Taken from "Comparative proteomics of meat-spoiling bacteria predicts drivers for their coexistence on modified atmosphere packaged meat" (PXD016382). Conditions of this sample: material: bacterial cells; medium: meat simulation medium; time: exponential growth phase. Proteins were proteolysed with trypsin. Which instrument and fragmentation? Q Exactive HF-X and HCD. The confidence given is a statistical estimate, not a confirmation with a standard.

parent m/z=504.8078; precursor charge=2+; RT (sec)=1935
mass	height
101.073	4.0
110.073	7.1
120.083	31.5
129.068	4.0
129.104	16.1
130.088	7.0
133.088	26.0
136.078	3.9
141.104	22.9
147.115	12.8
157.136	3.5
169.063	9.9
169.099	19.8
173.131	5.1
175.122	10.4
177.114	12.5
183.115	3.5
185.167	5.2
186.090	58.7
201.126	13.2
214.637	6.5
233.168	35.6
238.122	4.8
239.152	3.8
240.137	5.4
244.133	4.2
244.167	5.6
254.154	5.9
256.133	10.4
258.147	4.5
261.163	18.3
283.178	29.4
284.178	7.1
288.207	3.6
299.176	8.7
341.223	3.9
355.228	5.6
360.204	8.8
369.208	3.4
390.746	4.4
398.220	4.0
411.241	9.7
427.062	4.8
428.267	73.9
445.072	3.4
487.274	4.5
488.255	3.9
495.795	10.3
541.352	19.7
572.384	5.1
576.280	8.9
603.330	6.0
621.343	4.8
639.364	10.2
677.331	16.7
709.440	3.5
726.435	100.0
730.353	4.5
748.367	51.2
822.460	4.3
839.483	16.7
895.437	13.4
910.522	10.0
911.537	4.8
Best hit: EVAHLAIQK
Assignment confidence: 65%
Observed mass: 1007.601 Da
Fragment annotation:
y1 147.115
y5 572.384
y6 709.440
y6++ 355.228
y7++ 390.746
b6 621.343
y1-H2O 129.104
y1-NH3 130.088
y2-NH3 258.147
b6-H2O 603.330
a2 201.126
prec-H2O++ 495.795
imm Q 101.073
imm H 110.073